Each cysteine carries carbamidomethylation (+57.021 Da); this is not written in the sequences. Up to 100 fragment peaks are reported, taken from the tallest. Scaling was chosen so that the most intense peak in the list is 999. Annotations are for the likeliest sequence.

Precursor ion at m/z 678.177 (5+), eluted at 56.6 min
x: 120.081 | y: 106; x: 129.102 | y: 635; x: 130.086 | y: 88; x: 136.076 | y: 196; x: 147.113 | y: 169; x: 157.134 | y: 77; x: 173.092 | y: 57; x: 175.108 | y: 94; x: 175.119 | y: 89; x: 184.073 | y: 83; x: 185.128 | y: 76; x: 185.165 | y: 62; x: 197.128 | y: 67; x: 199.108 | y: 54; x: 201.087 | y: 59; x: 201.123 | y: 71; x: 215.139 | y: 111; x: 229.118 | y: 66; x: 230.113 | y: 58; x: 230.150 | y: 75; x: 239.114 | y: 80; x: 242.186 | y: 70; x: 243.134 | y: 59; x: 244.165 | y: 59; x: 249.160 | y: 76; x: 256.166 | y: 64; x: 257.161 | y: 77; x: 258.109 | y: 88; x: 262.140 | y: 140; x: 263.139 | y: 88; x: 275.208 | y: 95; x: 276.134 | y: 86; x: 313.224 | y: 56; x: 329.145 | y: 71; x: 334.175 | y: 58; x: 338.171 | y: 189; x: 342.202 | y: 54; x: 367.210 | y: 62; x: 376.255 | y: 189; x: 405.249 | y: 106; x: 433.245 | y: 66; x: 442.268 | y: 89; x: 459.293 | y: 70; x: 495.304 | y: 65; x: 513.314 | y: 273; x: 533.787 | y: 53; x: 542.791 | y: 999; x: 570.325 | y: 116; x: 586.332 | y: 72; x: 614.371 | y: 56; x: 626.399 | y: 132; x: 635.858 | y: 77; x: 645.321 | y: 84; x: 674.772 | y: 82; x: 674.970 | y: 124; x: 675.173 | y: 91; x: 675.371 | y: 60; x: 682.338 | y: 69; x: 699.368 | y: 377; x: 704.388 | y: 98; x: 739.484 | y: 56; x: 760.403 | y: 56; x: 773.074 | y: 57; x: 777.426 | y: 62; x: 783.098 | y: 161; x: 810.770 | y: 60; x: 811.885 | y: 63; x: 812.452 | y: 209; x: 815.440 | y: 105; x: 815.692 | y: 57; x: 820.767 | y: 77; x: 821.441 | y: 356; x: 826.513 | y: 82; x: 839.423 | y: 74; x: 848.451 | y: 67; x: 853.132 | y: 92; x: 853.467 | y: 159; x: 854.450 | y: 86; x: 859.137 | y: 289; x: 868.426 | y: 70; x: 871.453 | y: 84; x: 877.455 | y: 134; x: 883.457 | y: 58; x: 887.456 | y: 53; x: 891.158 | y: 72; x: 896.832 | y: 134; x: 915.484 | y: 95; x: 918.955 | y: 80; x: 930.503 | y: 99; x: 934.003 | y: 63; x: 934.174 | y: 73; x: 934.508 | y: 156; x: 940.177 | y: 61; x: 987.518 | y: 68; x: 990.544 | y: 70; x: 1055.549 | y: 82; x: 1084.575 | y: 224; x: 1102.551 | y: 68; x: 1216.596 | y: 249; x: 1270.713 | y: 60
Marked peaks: 147.113 y1; 275.208 y2; 376.255 y3; 513.314 y4; 257.161 y4++; 626.399 y5; 739.484 y6; 826.513 y7; 1270.713 y11; 635.858 y11++; 704.388 y12++; 783.098 y20+++; 821.441 y21+++; 859.137 y22+++; 896.832 y23+++; 242.186 b2; 313.224 b3; 442.268 b4; 570.325 b5; 699.368 b6; 812.452 b7; 877.455 b15++; 934.003 b16++; 990.544 b17++; 820.767 b21+++; 854.450 b22+++; 883.457 b23+++; 129.102 y1-H2O; 130.086 y1-NH3; 495.304 y4-H2O; 405.249 y7-NH3++; 682.338 b6-NH3; 674.772 precursor-NH3^5; 329.145 internal AEQ; 342.202 internal LLD; 367.210 internal HTK; 674.970 precursor-NH3^5 isotope; 675.173 precursor-NH3^5 2nd isotope; 675.371 precursor-NH3^5 3rd isotope
Matches:
#1 KLAEQELLDSNERVQLLHTQNTSLIHTKK (0.99)
Mods: none | Chemical formula: C146H248N44O48 | From protein: Myosin-3 (MYH3, P11055) | Precursor neutral mass: 3385.849 Da

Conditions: Biological source: Homo sapiens. Conditions of this sample: clinical group: histologically normal; time: fetal; material: liver; extract: basic reversed-phase peptide fractionation; method: basic reversed-phase fractionation, LTQ Orbitrap Elite; fraction: 17. Proteolysis was carried out with trypsin. Fragmentation technique: HCD.